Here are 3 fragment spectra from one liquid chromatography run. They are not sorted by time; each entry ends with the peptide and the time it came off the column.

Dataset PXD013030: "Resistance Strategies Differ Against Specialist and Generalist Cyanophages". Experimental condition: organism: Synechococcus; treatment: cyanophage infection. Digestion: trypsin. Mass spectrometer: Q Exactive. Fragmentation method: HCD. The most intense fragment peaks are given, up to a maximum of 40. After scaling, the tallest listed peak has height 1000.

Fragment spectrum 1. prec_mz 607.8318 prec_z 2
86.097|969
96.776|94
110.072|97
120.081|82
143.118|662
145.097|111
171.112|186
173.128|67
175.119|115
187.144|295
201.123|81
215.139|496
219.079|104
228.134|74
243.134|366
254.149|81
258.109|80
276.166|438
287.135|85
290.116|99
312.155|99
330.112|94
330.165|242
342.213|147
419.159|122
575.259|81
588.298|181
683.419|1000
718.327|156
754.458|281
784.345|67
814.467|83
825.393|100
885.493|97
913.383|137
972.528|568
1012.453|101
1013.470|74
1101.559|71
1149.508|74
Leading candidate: IESMAPGIIQR
Confidence: 99%
Other possibilities: n/a
Fragment ions:
- 86.097: imm(L/I)
- 143.118: internal GI-CO
- 171.112: internal GI
- 175.119: y1
- 215.139: a2
- 219.079: internal SM
- 243.134: b2
- 290.116: internal SMA
- 312.155: b3-H2O
- 330.165: b3
- 342.213: y6^2+
- 419.159: internal ESMA
- 683.419: y6
- 754.458: y7
- 885.493: y8
- 972.528: y9
RT: 120.4 min

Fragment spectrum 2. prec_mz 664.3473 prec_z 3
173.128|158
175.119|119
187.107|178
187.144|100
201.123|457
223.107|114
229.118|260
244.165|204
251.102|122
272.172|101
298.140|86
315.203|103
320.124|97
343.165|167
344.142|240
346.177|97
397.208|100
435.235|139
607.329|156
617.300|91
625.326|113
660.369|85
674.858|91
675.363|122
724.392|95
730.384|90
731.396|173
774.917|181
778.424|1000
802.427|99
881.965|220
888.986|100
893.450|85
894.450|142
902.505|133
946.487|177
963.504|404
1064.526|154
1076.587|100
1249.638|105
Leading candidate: VEDVTVVK(cam)DFGTSLEAPK
Confidence: 90%
Other possibilities: n/a
Fragment ions:
- 201.123: a2
- 229.118: b2
- 244.165: y2
- 298.140: internal EAP
- 315.203: y3
- 320.124: internal DFG
- 344.142: b3
- 625.326: y11^2+
- 674.858: y12^2+
- 675.363: y12^2+ isotope
- 724.392: y13^2+
- 774.917: y14^2+
- 802.427: y8
- 881.965: y16^2+
- 946.487: y17^2+
- 1064.526: y10
- 1249.638: y11
RT: 158.0 min

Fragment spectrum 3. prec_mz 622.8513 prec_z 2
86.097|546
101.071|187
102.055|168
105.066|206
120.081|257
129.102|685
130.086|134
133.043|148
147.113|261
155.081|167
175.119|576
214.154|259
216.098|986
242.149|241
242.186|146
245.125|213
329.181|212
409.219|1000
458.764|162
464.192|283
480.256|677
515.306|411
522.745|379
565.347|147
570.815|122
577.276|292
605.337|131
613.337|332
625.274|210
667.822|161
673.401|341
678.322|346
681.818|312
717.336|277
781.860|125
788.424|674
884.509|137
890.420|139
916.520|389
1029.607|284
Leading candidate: SQLKDGQITVR
Confidence: 99%
Other possibilities: n/a
Fragment ions:
- 86.097: imm(L/I)
- 101.071: imm(Q)
- 175.119: y1
- 216.098: b2
- 329.181: b3
- 458.764: y8^2+
- 515.306: y9^2+
- 673.401: y6
- 788.424: y7
- 916.520: y8
- 1029.607: y9
RT: 71.4 min